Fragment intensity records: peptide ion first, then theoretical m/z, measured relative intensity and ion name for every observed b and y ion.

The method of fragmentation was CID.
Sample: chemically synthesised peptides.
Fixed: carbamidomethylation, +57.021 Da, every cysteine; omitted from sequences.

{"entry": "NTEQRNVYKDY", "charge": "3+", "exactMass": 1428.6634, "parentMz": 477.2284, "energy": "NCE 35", "mass": [182.081, 216.098, 297.108, 315.154, 345.140, 372.175, 421.709, 425.203, 543.272, 588.266, 607.794, 624.802, 658.318], "rel_int": [0.185, 0.222, 0.037, 0.111, 0.074, 0.111, 0.259, 0.074, 0.629, 0.556, 1.000, 0.111, 0.259], "ann": ["y1", "b2", "y2", "b5++", "b3", "b6++", "b7++", "y3", "y8++", "y4", "y9++", "b10++", "y10++"]}

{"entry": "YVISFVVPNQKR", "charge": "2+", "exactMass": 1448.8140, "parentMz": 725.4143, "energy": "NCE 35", "mass": [263.139, 303.214, 371.222, 376.223, 420.756, 431.272, 463.255, 494.290, 537.806, 545.315, 594.348, 610.324, 638.358, 642.368, 643.883, 709.392, 741.437, 808.460, 840.505, 905.513, 987.573, 1074.605, 1187.690, 1275.710], "rel_int": [0.060, 0.010, 0.010, 0.030, 0.020, 0.020, 0.040, 0.030, 0.130, 0.020, 0.410, 0.070, 0.010, 1.000, 0.270, 0.120, 0.440, 0.060, 0.440, 0.020, 0.190, 0.220, 0.070, 0.020], "ann": ["b2", "y2", "y6++", "b3", "y7++", "y3", "b4", "y8++", "y9++", "y4", "y10++", "b5", "b11++", "y5", "y11++", "b6", "y6", "b7", "y7", "b8", "y8", "y9", "y10", "b11"]}

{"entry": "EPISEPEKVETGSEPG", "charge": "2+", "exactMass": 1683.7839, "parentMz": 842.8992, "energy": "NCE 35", "mass": [302.135, 340.187, 389.167, 427.219, 446.188, 452.225, 505.264, 547.236, 556.261, 565.272, 569.785, 620.309, 648.820, 653.314, 673.310, 676.278, 692.336, 729.852, 756.857, 775.347, 778.378, 782.357, 805.383, 903.442, 910.452, 1009.520, 1129.537, 1138.563, 1239.610, 1258.580, 1296.632, 1345.612, 1383.664, 1458.696, 1512.706], "rel_int": [0.040, 0.040, 0.020, 0.020, 0.030, 0.020, 0.020, 0.140, 0.120, 0.020, 0.010, 0.030, 0.050, 0.020, 0.040, 0.100, 0.070, 0.130, 1.000, 0.040, 0.240, 0.070, 0.110, 0.040, 0.040, 0.050, 0.690, 0.160, 0.050, 0.050, 0.020, 0.090, 0.090, 0.020, 0.820], "ann": ["y3", "b3", "y4", "b4", "y5", "y9++", "b9++", "y6", "b5", "y11++", "b10++", "b11++", "b12++", "b6", "y13++", "y7", "b13++", "y14++", "b14++", "y8", "y15++", "b7", "b15++", "y9", "b8", "b9", "y11", "b10", "b11", "y12", "b12", "y13", "b13", "y14", "b14"]}

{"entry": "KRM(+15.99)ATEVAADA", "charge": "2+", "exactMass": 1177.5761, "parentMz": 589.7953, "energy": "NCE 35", "mass": [205.082, 276.119, 347.156, 416.721, 446.225, 452.239, 487.758, 525.748, 545.271, 575.267, 733.366, 832.435, 894.387, 903.472, 1050.488], "rel_int": [0.030, 0.010, 0.030, 0.030, 0.040, 0.190, 0.300, 0.020, 1.000, 0.040, 0.060, 0.070, 0.020, 0.030, 0.020], "ann": ["y2", "y3", "y4", "b7++", "y5", "b8++", "b9++", "y10++", "b10++", "y6", "b6", "b7", "y9", "b8", "y10"]}

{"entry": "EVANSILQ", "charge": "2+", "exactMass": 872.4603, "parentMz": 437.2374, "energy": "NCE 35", "mass": [147.076, 229.118, 260.160, 614.314, 645.357, 727.398, 744.425], "rel_int": [0.100, 0.430, 0.100, 0.050, 1.000, 0.110, 0.020], "ann": ["y1", "b2", "y2", "b6", "y6", "b7", "y7"]}

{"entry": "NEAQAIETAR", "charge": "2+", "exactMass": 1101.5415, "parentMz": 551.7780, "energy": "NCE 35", "mass": [175.119, 244.093, 246.156, 315.130, 347.204, 394.717, 430.235, 443.188, 476.246, 494.757, 514.226, 589.330, 627.310, 660.367, 756.352, 788.426, 857.400, 859.463, 928.437], "rel_int": [0.030, 0.600, 0.070, 0.480, 0.260, 0.010, 0.050, 0.260, 0.770, 0.080, 0.360, 0.610, 0.320, 0.870, 0.100, 0.700, 0.040, 1.000, 0.030], "ann": ["y1", "b2", "y2", "b3", "y3", "y7++", "y8++", "b4", "y4", "y9++", "b5", "y5", "b6", "y6", "b7", "y7", "b8", "y8", "b9"]}

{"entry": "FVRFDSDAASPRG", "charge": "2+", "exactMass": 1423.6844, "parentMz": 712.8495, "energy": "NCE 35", "mass": [247.144, 329.193, 403.245, 416.225, 487.262, 550.314, 558.299, 589.781, 639.315, 665.341, 673.326, 675.333, 752.373, 760.358, 867.400, 875.385, 938.437, 1009.474, 1022.454, 1096.506], "rel_int": [0.010, 0.040, 0.060, 0.040, 0.030, 0.020, 1.000, 0.030, 0.030, 0.460, 0.040, 0.110, 0.010, 0.410, 0.920, 0.080, 0.040, 0.090, 0.160, 0.140], "ann": ["b2", "y3", "b3", "y4", "y5", "b4", "y6", "y11++", "y12++", "b5", "y7", "b12++", "b6", "y8", "b7", "y9", "b8", "b9", "y10", "b10"]}

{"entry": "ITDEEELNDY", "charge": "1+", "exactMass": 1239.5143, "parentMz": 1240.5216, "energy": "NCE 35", "mass": [411.151, 459.209, 524.235, 588.251, 653.278, 717.294, 782.320, 830.378, 911.363, 944.421, 1026.390, 1059.448, 1127.438], "rel_int": [0.020, 0.030, 0.030, 0.080, 0.090, 0.540, 0.060, 0.620, 0.040, 0.430, 0.040, 1.000, 0.020], "ann": ["y3", "b4", "y4", "b5", "y5", "b6", "y6", "b7", "y7", "b8", "y8", "b9", "y9"]}

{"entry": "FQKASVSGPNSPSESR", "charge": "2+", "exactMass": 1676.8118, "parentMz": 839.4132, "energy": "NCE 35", "mass": [262.151, 276.134, 391.194, 404.229, 475.266, 478.226, 562.298, 575.278, 644.320, 661.367, 662.310, 701.850, 748.399, 765.879, 776.353, 805.420, 873.406, 930.428, 1016.516, 1017.460, 1103.548, 1116.528, 1203.560, 1274.597, 1402.692, 1416.675, 1503.707], "rel_int": [0.060, 0.090, 0.010, 0.040, 0.160, 0.010, 0.070, 0.260, 0.060, 0.260, 0.200, 0.760, 0.170, 0.040, 0.030, 0.130, 0.320, 0.530, 0.070, 1.000, 0.110, 0.230, 0.490, 0.420, 0.120, 0.080, 0.020], "ann": ["y2", "b2", "y3", "b3", "b4", "y4", "b5", "y5", "b13++", "b6", "y6", "y14++", "b7", "y15++", "y7", "b8", "y8", "y9", "b10", "y10", "b11", "y11", "y12", "y13", "y14", "b14", "b15"]}

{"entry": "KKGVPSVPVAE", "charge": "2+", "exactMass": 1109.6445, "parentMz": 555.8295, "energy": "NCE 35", "mass": [219.098, 257.197, 314.219, 318.166, 397.250, 413.287, 415.219, 446.784, 482.303, 491.782, 510.340, 514.287, 597.372, 601.319, 696.440, 698.372, 793.493, 797.440, 854.462, 892.561, 963.599, 982.557], "rel_int": [0.150, 0.090, 0.010, 0.020, 0.080, 0.540, 0.700, 0.220, 0.730, 0.100, 0.090, 0.080, 0.050, 0.020, 1.000, 0.620, 0.030, 0.030, 0.030, 0.390, 0.120, 0.040], "ann": ["y2", "b2", "b3", "y3", "b8++", "b4", "y4", "b9++", "b10++", "y10++", "b5", "y5", "b6", "y6", "b7", "y7", "b8", "y8", "y9", "b9", "b10", "y10"]}

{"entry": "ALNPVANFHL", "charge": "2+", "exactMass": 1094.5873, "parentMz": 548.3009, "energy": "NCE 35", "mass": [185.128, 269.161, 299.171, 396.224, 399.219, 416.229, 456.240, 482.754, 495.293, 512.782, 530.272, 566.330, 601.309, 680.373, 700.378, 797.430, 911.473], "rel_int": [0.090, 0.020, 0.210, 0.010, 0.080, 0.030, 1.000, 0.130, 0.030, 0.030, 0.140, 0.030, 0.110, 0.020, 0.040, 0.870, 0.190], "ann": ["b2", "y2", "b3", "b4", "y7++", "y3", "y8++", "b9++", "b5", "y9++", "y4", "b6", "y5", "b7", "y6", "y7", "y8"]}

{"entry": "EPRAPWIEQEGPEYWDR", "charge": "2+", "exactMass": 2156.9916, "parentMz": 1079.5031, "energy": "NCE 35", "mass": [639.289, 922.405, 966.455, 1014.982, 1107.558, 1179.506, 1236.601, 1983.887], "rel_int": [0.020, 0.060, 0.070, 1.000, 0.020, 0.020, 0.020, 0.010], "ann": ["y4", "y7", "y15++", "y16++", "b9", "y9", "b10", "b16"]}

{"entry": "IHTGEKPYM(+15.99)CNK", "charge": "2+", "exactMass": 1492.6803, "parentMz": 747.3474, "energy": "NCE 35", "mass": [251.150, 261.156, 352.198, 382.208, 463.740, 478.720, 538.262, 568.222, 617.273, 622.276, 666.357, 674.295, 690.805, 731.285, 828.338, 926.473, 956.433, 1085.475, 1142.497, 1233.539, 1243.545], "rel_int": [0.742, 0.065, 0.419, 0.032, 0.032, 0.065, 0.742, 0.129, 0.032, 0.258, 0.968, 0.452, 1.000, 0.387, 1.000, 0.097, 0.290, 0.129, 0.774, 0.065, 0.839], "ann": ["b2", "y2", "b3", "b7++", "b8++", "y7++", "b5", "y4", "b10++", "y10++", "b6", "b11++", "y11++", "y5", "y6", "b8", "y7", "y8", "y9", "b10", "y10"]}